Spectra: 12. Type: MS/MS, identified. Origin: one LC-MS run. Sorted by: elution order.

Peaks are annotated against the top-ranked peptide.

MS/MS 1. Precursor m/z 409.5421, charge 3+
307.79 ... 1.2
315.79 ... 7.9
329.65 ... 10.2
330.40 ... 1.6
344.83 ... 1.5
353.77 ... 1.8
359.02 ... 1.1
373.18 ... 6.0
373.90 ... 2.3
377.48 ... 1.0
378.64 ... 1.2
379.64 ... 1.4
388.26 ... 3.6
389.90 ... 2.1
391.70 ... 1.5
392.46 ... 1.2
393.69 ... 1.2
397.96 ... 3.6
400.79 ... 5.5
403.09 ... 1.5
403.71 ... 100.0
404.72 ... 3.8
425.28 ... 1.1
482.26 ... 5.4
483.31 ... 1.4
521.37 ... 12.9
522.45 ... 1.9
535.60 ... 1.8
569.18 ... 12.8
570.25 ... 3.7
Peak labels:
mz,ion
482.26,y(4)
569.18,y(5)
521.37,b(3)
329.65,b(4)²⁺
373.18,b(5)²⁺
403.71,p-H2O³⁺
483.31,y(4) isotope
522.45,b(3) isotope
570.25,y(5) isotope
Proposed sequence: (+229.16)-AGYHSGYSR
P(correct): 99%
Chemical formula: C51[13C]4H80N15[15N]O16 | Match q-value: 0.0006

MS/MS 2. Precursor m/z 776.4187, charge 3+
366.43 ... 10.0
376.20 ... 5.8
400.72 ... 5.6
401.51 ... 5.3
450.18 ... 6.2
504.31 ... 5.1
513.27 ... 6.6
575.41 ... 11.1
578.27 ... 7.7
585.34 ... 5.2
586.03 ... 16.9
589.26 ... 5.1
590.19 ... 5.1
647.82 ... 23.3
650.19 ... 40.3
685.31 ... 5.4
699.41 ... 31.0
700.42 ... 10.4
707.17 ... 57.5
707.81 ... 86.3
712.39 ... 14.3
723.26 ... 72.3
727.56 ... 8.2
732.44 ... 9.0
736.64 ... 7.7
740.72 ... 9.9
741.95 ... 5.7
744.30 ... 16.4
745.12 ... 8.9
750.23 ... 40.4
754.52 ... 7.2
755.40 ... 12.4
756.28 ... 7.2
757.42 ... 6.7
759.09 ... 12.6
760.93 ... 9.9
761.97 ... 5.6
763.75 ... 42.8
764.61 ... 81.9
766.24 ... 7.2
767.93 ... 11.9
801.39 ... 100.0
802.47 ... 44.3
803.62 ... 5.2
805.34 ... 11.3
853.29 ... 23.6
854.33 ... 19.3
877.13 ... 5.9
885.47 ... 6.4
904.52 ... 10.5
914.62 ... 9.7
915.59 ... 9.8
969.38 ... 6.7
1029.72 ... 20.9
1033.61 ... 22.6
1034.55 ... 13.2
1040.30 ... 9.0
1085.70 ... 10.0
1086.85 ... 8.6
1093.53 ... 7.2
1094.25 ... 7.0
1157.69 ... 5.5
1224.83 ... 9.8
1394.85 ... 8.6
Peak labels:
mz,ion
376.20,y(1)
504.31,y(2)
575.41,y(3)
801.39,y(5)
914.62,y(6)
1029.72,y(7)
1157.69,y(8)
647.82,y(9)²⁺
712.39,y(10)²⁺
578.27,b(3)
805.34,b(5)
904.52,b(6)
1033.61,b(7)
586.03,b(8)²⁺
650.19,b(9)²⁺
707.81,b(10)²⁺
763.75,b(11)²⁺
877.13,b(13)²⁺
802.47,y(5) isotope
1034.55,b(7) isotope
Proposed sequence: (+229.16)-NYAVQVEHQDIPEAQK(+229.16)
P(correct): 99%
Chemical formula: C97[13C]8H165N25[15N]2O32 | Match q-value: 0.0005

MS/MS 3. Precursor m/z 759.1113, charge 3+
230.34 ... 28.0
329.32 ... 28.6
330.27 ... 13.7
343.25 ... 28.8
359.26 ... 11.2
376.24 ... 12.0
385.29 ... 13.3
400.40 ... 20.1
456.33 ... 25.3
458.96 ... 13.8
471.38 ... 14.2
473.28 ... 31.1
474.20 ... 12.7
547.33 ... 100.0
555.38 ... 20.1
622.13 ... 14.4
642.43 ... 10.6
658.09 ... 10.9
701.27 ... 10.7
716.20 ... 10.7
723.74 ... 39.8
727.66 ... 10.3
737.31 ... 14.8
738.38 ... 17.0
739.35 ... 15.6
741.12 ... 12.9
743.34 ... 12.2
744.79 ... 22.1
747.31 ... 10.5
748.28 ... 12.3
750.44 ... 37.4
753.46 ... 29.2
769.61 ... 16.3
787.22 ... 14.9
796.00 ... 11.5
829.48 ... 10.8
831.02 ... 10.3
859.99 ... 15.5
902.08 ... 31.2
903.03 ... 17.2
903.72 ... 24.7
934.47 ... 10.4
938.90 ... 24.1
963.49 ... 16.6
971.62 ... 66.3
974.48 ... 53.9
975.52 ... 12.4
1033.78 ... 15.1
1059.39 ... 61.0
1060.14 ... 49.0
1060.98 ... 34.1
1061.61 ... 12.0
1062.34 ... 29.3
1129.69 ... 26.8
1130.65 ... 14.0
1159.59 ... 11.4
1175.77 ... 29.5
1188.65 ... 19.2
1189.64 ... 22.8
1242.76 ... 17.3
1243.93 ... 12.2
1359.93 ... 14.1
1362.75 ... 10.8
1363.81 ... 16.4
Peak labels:
mz,ion
376.24,y(1)
473.28,y(2)
829.48,y(5)
1129.69,y(8)
1242.76,y(9)
622.13,y(9)²⁺
831.02,y(13)²⁺
938.90,y(16)²⁺
974.48,y(17)²⁺
329.32,b(1)
400.40,b(2)
471.38,b(3)
934.47,b(8)
1033.78,b(9)
723.74,b(13)²⁺
902.08,b(16)²⁺
456.33,y(2)-NH3
753.46,p-H2O³⁺
474.20,y(2) isotope
1130.65,y(8) isotope
1243.93,y(9) isotope
Proposed sequence: (+229.16)-VAASGATFVIGNELSRPK(+229.16)
P(correct): 99%
Chemical formula: C96[13C]8H173N25[15N]2O29 | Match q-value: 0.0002

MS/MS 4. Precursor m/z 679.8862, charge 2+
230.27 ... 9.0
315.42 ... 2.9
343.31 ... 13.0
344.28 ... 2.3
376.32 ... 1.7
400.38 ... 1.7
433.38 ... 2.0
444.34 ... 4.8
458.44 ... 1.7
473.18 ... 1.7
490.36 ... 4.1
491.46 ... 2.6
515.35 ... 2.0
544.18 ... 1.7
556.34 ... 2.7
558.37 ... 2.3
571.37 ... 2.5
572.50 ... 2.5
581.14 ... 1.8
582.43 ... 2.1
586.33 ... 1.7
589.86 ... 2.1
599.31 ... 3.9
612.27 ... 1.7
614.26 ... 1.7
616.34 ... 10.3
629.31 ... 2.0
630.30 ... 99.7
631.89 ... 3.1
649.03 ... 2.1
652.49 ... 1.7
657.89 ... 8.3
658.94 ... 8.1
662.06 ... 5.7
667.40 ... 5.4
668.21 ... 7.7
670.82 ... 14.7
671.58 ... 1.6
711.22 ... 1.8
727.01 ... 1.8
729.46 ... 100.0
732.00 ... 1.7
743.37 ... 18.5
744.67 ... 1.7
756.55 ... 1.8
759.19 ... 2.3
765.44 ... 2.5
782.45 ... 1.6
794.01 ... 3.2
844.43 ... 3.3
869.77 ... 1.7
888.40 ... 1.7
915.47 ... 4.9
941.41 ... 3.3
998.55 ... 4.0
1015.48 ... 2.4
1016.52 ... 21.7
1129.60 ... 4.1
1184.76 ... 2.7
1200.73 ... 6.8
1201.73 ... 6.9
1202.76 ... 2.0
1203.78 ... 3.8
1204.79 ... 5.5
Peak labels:
mz,ion
616.34,y(5)
729.46,y(6)
844.43,y(7)
915.47,y(8)
1016.52,y(9)
343.31,b(1)
444.34,b(2)
515.35,b(3)
630.30,b(4)
743.37,b(5)
941.41,b(7)
1184.76,b(9)
599.31,y(5)-NH3
670.82,p-H2O²⁺
Proposed sequence: (+229.16)-LTADIPTGWR
P(correct): 99%
Chemical formula: C59[13C]4H100N15[15N]O17 | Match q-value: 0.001

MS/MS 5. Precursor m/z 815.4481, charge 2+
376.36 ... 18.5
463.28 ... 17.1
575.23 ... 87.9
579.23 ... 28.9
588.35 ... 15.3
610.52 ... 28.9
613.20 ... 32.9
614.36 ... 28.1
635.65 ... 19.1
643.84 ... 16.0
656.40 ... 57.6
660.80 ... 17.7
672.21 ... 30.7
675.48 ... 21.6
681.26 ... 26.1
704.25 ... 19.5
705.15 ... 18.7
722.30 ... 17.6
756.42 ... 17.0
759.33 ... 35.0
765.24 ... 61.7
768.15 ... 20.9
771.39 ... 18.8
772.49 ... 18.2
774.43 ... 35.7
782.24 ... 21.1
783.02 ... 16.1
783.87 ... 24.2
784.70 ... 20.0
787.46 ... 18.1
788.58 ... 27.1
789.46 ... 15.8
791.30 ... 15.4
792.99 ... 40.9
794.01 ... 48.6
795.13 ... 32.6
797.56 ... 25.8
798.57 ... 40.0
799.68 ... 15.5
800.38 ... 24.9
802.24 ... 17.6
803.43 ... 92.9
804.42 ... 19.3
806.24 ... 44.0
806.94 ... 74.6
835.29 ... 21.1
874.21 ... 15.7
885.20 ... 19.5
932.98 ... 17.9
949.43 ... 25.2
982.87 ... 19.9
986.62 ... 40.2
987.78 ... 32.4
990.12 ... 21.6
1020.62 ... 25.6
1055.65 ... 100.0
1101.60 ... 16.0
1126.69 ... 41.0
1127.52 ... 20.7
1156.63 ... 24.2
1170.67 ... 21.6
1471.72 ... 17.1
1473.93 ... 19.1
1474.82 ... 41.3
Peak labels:
mz,ion
376.36,y(1)
463.28,y(2)
610.52,y(3)
681.26,y(4)
1055.65,y(7)
1170.67,y(8)
575.23,b(3)
722.30,b(4)
835.29,b(5)
949.43,b(6)
1020.62,b(7)
704.25,b(4)-H2O
806.24,p-H2O²⁺
Proposed sequence: (+229.16)-TEDFLNAFSK(+229.16)
P(correct): 99%
Chemical formula: C69[13C]8H118N14[15N]2O22 | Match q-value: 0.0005

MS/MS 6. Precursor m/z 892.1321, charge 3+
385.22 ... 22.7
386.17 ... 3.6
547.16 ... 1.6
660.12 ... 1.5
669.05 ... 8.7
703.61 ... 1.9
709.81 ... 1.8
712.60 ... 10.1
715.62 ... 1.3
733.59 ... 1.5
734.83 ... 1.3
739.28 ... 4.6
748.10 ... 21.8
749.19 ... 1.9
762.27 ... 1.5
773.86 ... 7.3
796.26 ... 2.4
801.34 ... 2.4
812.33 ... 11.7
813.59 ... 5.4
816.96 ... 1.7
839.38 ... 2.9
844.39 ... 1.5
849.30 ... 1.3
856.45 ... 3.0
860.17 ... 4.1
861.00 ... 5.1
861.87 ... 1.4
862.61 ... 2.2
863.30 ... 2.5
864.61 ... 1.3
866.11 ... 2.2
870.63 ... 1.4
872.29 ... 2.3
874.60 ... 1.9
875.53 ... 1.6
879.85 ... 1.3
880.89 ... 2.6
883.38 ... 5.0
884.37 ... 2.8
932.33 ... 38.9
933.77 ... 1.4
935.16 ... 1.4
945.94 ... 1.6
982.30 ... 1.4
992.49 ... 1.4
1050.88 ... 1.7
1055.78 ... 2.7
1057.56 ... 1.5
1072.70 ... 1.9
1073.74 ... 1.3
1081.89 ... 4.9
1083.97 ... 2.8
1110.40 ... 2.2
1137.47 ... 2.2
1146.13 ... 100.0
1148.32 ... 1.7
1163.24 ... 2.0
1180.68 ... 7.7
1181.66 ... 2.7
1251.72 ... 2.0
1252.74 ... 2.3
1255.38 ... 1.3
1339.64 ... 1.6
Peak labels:
mz,ion
385.22,y(4)
812.33,y(9)
883.38,y(10)
1180.68,y(13)
1251.72,y(14)
669.05,b(9)²⁺
712.60,b(10)²⁺
748.10,b(11)²⁺
861.00,b(13)²⁺
932.33,b(15)²⁺
1081.89,b(18)²⁺
1110.40,b(19)²⁺
386.17,y(4) isotope
884.37,y(10) isotope
1181.66,y(13) isotope
Proposed sequence: (+229.16)-AFRPYDIMLSAPEAAPTTGAPPTA
P(correct): 99%
Chemical formula: C118[13C]4H189N28[15N]O36S | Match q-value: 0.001

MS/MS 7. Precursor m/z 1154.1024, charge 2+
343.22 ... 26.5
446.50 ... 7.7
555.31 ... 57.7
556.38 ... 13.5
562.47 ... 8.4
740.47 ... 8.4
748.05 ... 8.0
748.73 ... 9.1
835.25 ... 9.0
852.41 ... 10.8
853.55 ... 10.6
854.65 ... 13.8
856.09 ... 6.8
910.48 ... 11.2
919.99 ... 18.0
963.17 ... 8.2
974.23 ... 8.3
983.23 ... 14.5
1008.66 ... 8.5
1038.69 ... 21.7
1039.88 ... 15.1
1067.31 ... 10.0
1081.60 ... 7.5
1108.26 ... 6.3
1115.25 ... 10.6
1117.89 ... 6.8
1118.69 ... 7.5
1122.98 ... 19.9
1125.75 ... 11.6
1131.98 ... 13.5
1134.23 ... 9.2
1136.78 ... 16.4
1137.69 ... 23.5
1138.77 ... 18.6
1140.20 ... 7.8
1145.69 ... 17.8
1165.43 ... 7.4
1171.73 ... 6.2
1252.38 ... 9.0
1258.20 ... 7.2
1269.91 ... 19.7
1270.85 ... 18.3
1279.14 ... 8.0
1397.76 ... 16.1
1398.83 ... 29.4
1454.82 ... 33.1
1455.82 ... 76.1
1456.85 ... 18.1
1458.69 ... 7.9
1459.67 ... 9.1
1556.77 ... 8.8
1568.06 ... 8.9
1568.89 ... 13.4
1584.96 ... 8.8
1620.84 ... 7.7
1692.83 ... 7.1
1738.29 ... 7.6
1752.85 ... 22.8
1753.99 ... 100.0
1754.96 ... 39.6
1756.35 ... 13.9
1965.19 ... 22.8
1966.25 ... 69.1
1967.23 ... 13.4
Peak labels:
mz,ion
852.41,y(7)
1038.69,y(8)
1137.69,y(9)
1397.76,y(11)
1454.82,y(12)
1568.06,y(13)
1752.85,y(15)
1965.19,y(17)
983.23,y(17)²⁺
343.22,b(1)
555.31,b(3)
740.47,b(5)
910.48,b(7)
1269.91,b(10)
1455.82,b(11)
974.23,y(17)-H2O²⁺
556.38,b(3) isotope
1039.88,y(8) isotope
1138.77,y(9) isotope
1270.85,b(10) isotope
1456.85,b(11) isotope
Proposed sequence: (+229.16)-LPDGQLGPYVWQTYADVR
P(correct): 90%
Chemical formula: C104[13C]4H160N25[15N]O30 | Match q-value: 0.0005

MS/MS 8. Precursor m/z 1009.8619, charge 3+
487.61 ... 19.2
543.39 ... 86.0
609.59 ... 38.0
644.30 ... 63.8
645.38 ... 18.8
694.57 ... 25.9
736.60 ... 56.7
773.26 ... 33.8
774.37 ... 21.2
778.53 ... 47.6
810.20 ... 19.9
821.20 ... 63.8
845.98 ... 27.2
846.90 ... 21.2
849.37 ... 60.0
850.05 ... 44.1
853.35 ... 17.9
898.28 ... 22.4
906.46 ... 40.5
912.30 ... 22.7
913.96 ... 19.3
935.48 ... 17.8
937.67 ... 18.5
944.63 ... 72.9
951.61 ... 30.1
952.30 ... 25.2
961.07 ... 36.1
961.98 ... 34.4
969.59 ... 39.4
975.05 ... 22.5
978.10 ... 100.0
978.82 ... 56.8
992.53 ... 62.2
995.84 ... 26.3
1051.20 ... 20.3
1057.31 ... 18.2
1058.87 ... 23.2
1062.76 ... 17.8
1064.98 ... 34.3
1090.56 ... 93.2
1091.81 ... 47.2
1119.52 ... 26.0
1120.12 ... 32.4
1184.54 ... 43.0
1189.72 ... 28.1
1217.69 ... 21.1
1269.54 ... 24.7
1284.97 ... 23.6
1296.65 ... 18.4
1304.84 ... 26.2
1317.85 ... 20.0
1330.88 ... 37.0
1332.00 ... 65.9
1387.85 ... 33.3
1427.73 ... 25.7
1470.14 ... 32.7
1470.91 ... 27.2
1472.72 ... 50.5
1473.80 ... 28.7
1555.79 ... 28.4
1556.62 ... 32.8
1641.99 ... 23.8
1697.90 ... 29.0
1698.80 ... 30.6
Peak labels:
mz,ion
1090.56,y(9)
1189.72,y(10)
1472.72,y(13)
821.20,y(15)²⁺
1697.90,y(16)
849.37,y(16)²⁺
906.46,y(17)²⁺
543.39,b(3)
1217.69,b(9)
1330.88,b(10)
1387.85,b(11)
694.57,b(11)²⁺
1555.79,b(13)
778.53,b(13)²⁺
969.59,b(17)²⁺
1091.81,b(19)²⁺
1427.73,b(25)²⁺
1473.80,y(13) isotope
1556.62,b(13) isotope
1698.80,y(16) isotope
Proposed sequence: (+229.16)-TLVPEM(+15.99)GPFLGPAPADVPFAQETELR
P(correct): 90%
Chemical formula: C135[13C]4H216N31[15N]O41S | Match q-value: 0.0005

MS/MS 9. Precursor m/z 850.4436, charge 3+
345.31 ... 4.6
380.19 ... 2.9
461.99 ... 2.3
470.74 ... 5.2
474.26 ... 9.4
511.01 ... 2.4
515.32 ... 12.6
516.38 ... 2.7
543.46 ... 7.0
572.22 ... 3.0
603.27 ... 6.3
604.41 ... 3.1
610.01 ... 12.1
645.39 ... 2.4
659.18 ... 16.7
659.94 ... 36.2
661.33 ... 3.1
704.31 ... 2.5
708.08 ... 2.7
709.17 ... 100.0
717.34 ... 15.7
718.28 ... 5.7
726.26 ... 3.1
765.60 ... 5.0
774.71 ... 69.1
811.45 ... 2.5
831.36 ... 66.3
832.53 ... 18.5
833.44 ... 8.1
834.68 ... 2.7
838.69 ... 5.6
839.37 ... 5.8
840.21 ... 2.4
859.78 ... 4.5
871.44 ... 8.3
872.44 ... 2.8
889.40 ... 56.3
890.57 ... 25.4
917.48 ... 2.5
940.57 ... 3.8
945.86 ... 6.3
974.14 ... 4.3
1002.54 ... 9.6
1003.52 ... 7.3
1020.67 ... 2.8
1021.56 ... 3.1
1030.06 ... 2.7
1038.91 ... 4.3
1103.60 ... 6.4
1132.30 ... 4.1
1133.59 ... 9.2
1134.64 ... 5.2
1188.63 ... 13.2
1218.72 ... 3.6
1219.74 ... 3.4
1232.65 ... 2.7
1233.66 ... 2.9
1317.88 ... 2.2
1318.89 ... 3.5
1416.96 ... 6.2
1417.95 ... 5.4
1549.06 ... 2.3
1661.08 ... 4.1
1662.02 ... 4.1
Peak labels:
mz,ion
345.31,y(3)
474.26,y(4)
603.27,y(5)
717.34,y(7)
889.40,y(9)
1002.54,y(10)
1133.59,y(11)
1232.65,y(12)
515.32,b(3)
839.37,b(6)
940.57,b(7)
1103.60,b(8)
1218.72,b(9)
610.01,b(9)²⁺
709.17,b(11)²⁺
774.71,b(12)²⁺
831.36,b(13)²⁺
974.14,b(17)²⁺
871.44,y(9)-H2O
765.60,b(12)-H2O²⁺
516.38,b(3) isotope
604.41,y(5) isotope
718.28,y(7) isotope
840.21,b(6) isotope
890.57,y(9) isotope
1003.52,y(10) isotope
1134.64,y(11) isotope
1219.74,b(9) isotope
Proposed sequence: (+229.16)-TALPNLTYDVVMLGDGGEEGLR
P(correct): 99%
Chemical formula: C108[13C]4H182N27[15N]O37S | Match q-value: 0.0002

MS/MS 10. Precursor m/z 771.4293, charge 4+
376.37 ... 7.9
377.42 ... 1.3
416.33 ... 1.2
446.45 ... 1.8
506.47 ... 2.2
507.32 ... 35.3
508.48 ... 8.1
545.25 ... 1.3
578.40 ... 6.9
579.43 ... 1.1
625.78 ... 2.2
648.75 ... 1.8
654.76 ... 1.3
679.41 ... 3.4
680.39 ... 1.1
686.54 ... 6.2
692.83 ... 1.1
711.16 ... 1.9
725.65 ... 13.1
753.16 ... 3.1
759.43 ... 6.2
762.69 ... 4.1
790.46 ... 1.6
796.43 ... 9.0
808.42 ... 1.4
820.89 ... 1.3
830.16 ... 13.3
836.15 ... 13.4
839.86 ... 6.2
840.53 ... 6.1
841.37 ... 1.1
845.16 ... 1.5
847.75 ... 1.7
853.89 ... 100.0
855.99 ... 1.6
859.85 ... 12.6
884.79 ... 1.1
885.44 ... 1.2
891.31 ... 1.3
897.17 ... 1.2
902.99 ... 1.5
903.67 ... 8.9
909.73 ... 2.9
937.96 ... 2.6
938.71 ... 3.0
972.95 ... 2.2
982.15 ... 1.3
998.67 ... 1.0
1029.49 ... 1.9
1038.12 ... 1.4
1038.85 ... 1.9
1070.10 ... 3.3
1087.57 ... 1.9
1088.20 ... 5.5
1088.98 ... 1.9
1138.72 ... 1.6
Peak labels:
mz,ion
376.37,y(1)
507.32,y(2)
578.40,y(3)
679.41,y(4)
839.86,b(13)²⁺
937.96,b(15)²⁺
377.42,y(1) isotope
508.48,y(2) isotope
579.43,y(3) isotope
680.39,y(4) isotope
Proposed sequence: (+229.16)-MGIIVLLDEHAEQPVSLVTETAMK(+229.16)
P(correct): 90%
Chemical formula: C131[13C]8H234N30[15N]2O41S2 | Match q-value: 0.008

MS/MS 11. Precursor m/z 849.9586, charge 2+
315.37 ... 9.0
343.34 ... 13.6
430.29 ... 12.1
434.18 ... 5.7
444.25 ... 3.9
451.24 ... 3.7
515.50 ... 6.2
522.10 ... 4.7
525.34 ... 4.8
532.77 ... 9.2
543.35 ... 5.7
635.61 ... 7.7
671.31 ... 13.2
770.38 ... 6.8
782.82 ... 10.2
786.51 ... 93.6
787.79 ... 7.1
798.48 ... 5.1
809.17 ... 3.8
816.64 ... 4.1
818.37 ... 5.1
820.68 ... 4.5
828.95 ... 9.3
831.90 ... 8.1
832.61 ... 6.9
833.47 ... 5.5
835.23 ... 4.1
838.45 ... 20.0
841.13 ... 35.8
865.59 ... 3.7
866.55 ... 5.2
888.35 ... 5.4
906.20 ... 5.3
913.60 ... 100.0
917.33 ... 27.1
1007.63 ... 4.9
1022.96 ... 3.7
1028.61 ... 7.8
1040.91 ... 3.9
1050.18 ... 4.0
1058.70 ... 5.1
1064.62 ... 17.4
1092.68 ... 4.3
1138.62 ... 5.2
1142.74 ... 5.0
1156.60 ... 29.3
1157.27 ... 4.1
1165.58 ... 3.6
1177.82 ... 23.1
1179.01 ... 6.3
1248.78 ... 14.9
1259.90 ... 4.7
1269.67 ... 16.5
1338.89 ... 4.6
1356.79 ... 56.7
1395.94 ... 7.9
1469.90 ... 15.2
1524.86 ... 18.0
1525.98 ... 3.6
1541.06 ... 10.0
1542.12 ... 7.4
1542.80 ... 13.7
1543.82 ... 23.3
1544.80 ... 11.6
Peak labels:
mz,ion
451.24,y(3)
913.60,y(7)
1028.61,y(8)
1156.60,y(9)
1269.67,y(10)
1356.79,y(11)
343.34,b(1)
430.29,b(2)
543.35,b(3)
671.31,b(4)
786.51,b(5)
1064.62,b(7)
1177.82,b(8)
1248.78,b(9)
1395.94,b(10)
1524.86,b(11)
434.18,y(3)-NH3
1138.62,y(9)-H2O
525.34,b(3)-H2O
315.37,a(1)
515.50,a(3)
841.13,p-H2O²⁺
1179.01,b(8) isotope
1525.98,b(11) isotope
Proposed sequence: (+229.16)-LSIQDMFLAFER
P(correct): 99%
Chemical formula: C75[13C]4H124N17[15N]O21S | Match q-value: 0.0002

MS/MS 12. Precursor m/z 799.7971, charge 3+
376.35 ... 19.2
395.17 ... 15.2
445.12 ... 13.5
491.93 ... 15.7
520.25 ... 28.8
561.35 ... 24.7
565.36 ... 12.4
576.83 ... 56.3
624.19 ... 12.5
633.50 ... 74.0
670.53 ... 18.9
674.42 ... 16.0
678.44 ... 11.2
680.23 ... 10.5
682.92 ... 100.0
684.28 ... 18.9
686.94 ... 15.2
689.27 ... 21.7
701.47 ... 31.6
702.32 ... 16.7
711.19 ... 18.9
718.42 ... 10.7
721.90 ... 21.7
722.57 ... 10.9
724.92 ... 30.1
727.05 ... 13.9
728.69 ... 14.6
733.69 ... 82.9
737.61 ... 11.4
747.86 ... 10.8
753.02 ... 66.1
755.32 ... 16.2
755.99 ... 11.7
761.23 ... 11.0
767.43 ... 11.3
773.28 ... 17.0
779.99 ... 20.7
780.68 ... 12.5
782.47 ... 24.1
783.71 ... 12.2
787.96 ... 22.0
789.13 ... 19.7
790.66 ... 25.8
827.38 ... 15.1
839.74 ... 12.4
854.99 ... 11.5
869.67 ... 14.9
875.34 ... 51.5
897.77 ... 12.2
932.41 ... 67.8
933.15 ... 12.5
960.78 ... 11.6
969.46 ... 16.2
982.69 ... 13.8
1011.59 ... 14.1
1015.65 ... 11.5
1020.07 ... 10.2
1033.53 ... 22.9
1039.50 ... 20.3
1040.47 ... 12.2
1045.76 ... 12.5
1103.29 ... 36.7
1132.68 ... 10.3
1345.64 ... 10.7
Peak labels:
mz,ion
561.35,y(5)
689.27,y(6)
875.34,y(7)
932.41,y(8)
1033.53,y(9)
1132.68,y(10)
680.23,y(12)²⁺
701.47,b(5)
869.67,b(7)
1039.50,b(9)
576.83,b(10)²⁺
633.50,b(11)²⁺
682.92,b(12)²⁺
733.69,b(13)²⁺
854.99,b(15)²⁺
753.02,b(14)-H2O²⁺
1103.29,b(20)-H2O²⁺
982.69,b(8) or y(19)-H2O²⁺
702.32,b(5) isotope
1040.47,b(9) isotope
Proposed sequence: (+229.16)-SVTALPALGLIVTGWQDGTIR
P(correct): 99%
Chemical formula: C106[13C]4H182N27[15N]O31 | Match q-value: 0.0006

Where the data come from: This one is from Paratrimastix pyriformis. The study maps the subcellular proteome of the free-living anaerobic flagellate Paratrimastix pyriformis, which has reduced mitochondria, using LOPIT. Differential centrifugation fractions were TMT-labelled, pooled into one multiplex and split into high-pH reversed-phase fractions, to assign proteins to organelles including those of one-carbon folate metabolism. Recorded for this sample: material: cells; tmt channels: differential centrifugation subcellular fractions (LOPIT). Digest: trypsin. The mass spectrometer used was Orbitrap Fusion, with CID as the fragmentation method. Fragments were measured at unit resolution, so match them within 0.5 m/z.